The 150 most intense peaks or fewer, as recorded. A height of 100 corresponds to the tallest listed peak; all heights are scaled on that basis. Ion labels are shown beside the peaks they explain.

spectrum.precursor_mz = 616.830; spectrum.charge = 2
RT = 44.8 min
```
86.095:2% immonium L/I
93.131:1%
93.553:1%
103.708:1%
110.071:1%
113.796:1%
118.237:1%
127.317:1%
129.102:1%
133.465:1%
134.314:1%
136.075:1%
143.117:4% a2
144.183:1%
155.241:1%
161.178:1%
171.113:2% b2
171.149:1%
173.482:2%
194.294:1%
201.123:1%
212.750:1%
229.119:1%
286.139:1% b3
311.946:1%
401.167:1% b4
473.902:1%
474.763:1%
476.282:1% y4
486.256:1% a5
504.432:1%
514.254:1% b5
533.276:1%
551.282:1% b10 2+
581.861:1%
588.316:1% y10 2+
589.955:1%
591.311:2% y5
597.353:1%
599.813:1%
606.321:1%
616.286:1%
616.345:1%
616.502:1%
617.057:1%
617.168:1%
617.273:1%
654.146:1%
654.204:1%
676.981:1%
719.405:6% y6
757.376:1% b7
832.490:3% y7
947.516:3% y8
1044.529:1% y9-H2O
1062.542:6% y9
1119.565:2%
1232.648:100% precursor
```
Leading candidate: GLDDIKDRSTL
P(correct): 99%
Other candidates: none
PTMs: none | Chemical formula: C51H89N15O20 | Monoisotopic mass: 1231.6408 Da | Intensity explained: 87% | Backbone bonds with an ion: 8 of 10 | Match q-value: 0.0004 | Protein's organism: Homo sapiens | Residues whose order the peaks leave open: R8-T10

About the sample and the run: Organism(s): Homo sapiens. Sample conditions: run type: fraction series; strain: SK-N-MC expressing HLA-A*02:01; material: cells; health: Ewing sarcoma; treatment: untreated; extract: HLA class I peptides (bb7.2 immunoprecipitation); fraction: 6. Protease treatment was omitted before the peptides were measured. Instrument of acquisition: Orbitrap Fusion.